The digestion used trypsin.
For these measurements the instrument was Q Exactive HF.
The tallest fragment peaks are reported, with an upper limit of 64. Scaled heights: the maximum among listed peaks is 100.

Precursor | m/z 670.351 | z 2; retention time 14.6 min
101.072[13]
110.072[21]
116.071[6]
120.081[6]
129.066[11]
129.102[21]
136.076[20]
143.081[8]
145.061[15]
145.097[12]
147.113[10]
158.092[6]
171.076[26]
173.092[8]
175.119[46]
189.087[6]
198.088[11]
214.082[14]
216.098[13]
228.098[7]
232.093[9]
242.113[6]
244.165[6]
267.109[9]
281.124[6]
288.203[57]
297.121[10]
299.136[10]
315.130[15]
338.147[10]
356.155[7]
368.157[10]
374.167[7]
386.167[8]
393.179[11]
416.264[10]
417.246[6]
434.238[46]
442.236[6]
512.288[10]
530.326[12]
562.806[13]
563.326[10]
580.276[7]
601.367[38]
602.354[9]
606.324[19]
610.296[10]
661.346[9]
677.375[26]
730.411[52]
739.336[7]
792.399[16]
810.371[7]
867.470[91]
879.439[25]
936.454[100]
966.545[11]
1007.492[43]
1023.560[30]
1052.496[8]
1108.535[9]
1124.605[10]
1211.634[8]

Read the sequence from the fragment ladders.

Neutral mass 1338.687 Da (precursor m/z 670.351, 2+).

For the y series, read from the C-terminus and start from water plus a proton (19.018):
y1 175.119: +156.101 = R
y2 288.203: +113.084 = L/I
y3 417.246: +129.043 = E
y4 530.326: +113.080 = L/I
y5 601.367: +71.041 = A
y6 730.411: +129.044 = E
y7 867.470: +137.059 = H
y8 966.545: +99.075 = V
y9 1023.560: +57.015 = G
y10 1124.605: +101.045 = T
y11 1211.634: +87.029 = S
MH+ - last y ion: 128.06 = a gap that fits Q, or A + G (order open)

Series: b; read from: N-terminus; start: a proton (1.007):
b 129.066: +128.059 = a gap that fits Q, or A + G (order open)
b 216.098: +87.032 = S
b 374.167: +158.069 = a gap that fits A + S, or G + T (order open)
b 610.296: +236.129 = a gap that fits H + V (order open)
b 739.336: +129.040 = E
b 810.371: +71.035 = A
b 1052.496: +242.125 = a gap that fits E + L/I, or K + N (order open)
Last b ion to whole peptide (MH+, less water): 269.19 = a gap that fits L/I + R (order open)

So far the sequence reads [128.059 Da]STGVHEALELR, with masses in place of the unread parts. L is written for L/I.

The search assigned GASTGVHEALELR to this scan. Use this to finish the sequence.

GA accounts for the 128.059 gap (calc. 128.059).
Calculated mass 1338.689 Da; observed 1338.687 Da.

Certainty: very strong, 99%
Assignments: 175.119: y1 | 288.203: y2 | 417.246: y3 | 530.326: y4 | 601.367: y5 | 730.411: y6 | 867.470: y7 | 434.238: y7 2+ | 966.545: y8 | 1023.560: y9 | 512.288: y9 2+ | 1124.605: y10 | 562.806: y10 2+ | 1211.634: y11 | 606.324: y11 2+ | 129.066: b2 | 216.098: b3 | 374.167: b5 | 610.296: b7 | 739.336: b8 | 810.371: b9 | 1052.496: b11 | 158.092: y1-NH3 | 198.088: b3-H2O | 299.136: b4-H2O | 356.155: b5-H2O | 101.072: a2 | 661.346: precursor-H2O 2+ | 171.076: internal-ST-H2O | 189.087: internal-ST | 267.109: internal-HE | 338.147: internal-HEA | 110.072: imm. H